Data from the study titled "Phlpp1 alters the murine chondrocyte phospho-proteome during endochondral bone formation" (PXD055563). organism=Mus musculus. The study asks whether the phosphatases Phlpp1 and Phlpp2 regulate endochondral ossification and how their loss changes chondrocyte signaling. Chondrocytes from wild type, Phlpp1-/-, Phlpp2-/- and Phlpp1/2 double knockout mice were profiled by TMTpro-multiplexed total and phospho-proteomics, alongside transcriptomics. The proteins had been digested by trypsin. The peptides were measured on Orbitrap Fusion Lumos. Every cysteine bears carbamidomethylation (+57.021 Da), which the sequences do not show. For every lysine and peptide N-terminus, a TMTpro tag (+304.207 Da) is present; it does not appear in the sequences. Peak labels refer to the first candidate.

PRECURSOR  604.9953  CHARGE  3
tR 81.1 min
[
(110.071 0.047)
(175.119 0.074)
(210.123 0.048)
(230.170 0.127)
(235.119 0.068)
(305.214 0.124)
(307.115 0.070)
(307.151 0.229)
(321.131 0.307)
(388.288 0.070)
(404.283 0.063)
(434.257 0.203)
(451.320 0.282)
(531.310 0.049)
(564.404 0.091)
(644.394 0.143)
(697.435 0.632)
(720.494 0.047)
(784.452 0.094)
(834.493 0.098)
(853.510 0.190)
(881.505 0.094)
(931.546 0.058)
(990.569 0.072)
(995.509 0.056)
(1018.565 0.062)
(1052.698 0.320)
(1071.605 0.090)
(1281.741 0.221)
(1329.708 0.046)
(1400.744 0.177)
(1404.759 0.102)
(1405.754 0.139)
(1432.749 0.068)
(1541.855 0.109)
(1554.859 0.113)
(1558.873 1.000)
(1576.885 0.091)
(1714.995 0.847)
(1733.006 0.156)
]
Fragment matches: y1 +R at 175.119, y6 at 697.435, y7 +H at 834.493, y8 +P at 931.546, b1 +E at 434.257, b2 +P at 531.310, b3 +L at 644.394, y10-H3PO4 at 1071.605, y12-H3PO4 at 1281.741, b5-H3PO4 at 784.452, b6-H3PO4 at 881.505, b7-H3PO4 at 1018.565, immonium H at 110.071, cleaved tag at 305.214
Peptide matches:
1. EPLAS[+79.9663]PHPAQLLR, probability 99%
Formula: C72[13C]7H131N20[15N]2O24P | Mass error: +1.2 ppm | Matched intensity: 29% | Source protein: Apoptotic chromatin condensation inducer in the nucleus (Acin1, Q9JIX8) | Neutral mass: 1811.964 Da